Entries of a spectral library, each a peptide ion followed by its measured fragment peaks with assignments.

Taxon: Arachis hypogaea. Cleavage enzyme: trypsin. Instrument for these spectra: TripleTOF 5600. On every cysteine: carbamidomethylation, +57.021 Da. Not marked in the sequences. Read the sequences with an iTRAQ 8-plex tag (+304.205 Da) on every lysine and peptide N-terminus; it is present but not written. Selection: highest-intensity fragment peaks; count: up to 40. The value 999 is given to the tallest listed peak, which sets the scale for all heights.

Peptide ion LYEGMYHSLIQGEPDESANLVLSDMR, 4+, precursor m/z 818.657
110.0701 = 235 = imm H
136.0740 = 254 = imm Y
191.1089 = 571
201.1806 = 296
213.0873 = 410 = int PD
219.1903 = 203
255.0857 = 182
259.0945 = 315
305.2106 = 247 = whole tag
306.1617 = 999 = y2
342.1261 = 540 = int EPD
411.1484 = 254
418.3017 = 264 = b1
451.3201 = 448
455.2080 = 181
508.2164 = 264 = y4
522.3654 = 182
599.7872 = 225 = b7^2+
621.2928 = 612 = y5
643.3065 = 430 = b8^2+
690.8478 = 247 = b9-H2O^2+
700.3538 = 183
720.3550 = 551
720.3834 = 723 = y6
767.4244 = 214 = b4
833.4481 = 228 = y7
898.4592 = 290 = b5
899.4465 = 191
913.4220 = 193
913.4823 = 234
913.9545 = 194
947.5036 = 397 = y8
1062.5214 = 238
1105.5640 = 258 = y10
1267.5879 = 247 = b8-H2O
1347.7372 = 266
1381.6523 = 226
1511.7695 = 279 = b10
1639.8572 = 376 = b11
1696.8672 = 253 = b12
Conf.: confident

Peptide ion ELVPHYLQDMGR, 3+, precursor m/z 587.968
110.0710 = 642 = imm H
136.0742 = 557 = imm Y
138.0365 = 276
141.0946 = 300
143.1012 = 248
145.1012 = 214
147.1078 = 198
159.1054 = 196
160.0893 = 274
161.1080 = 180
163.0967 = 267
163.1128 = 335
175.1191 = 342 = y1
188.1101 = 347
189.0895 = 184
199.1083 = 199
201.1814 = 764
221.1935 = 181
235.1180 = 627
251.1391 = 214
259.0936 = 205
305.2073 = 285
342.1329 = 213
363.1824 = 419 = y3
420.2195 = 234
420.2342 = 511
434.2429 = 787
434.2599 = 659 = b1
451.3202 = 479
519.3080 = 223
519.3453 = 249 = a2
547.3137 = 347
547.3348 = 999 = b2
618.4064 = 222 = a3
646.3677 = 240
646.4039 = 539 = b3
719.3461 = 256 = y6
719.3750 = 247
882.4243 = 454 = y7
883.4025 = 243
Conf.: confident

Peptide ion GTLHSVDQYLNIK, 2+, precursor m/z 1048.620
143.1067 = 538
145.1064 = 403
161.1108 = 315
163.1084 = 412
175.1227 = 358
201.1806 = 496
205.1923 = 331
219.1925 = 535
304.1610 = 315
305.2132 = 544 = whole tag
316.1595 = 356
362.2315 = 494 = b1
418.3073 = 314
434.2559 = 446
451.3072 = 999
451.3363 = 358
463.2816 = 356 = b2
563.2990 = 400 = b8-NH3^2+
564.4033 = 312 = y2
576.3704 = 552 = b3
662.4124 = 383
662.4354 = 653
713.4371 = 592 = b4
791.3130 = 310
800.4606 = 557 = b5
823.4449 = 468 = b12^2+
900.5278 = 373
981.4607 = 356
984.5541 = 354
985.4988 = 294
1014.5271 = 725
1039.5736 = 594
1040.1151 = 535
1082.6476 = 372 = y6
1197.6946 = 369 = y7
1296.7583 = 457 = y8
1305.6809 = 400 = b9
1331.5505 = 310
1416.5514 = 449
1435.7246 = 474
Conf.: confident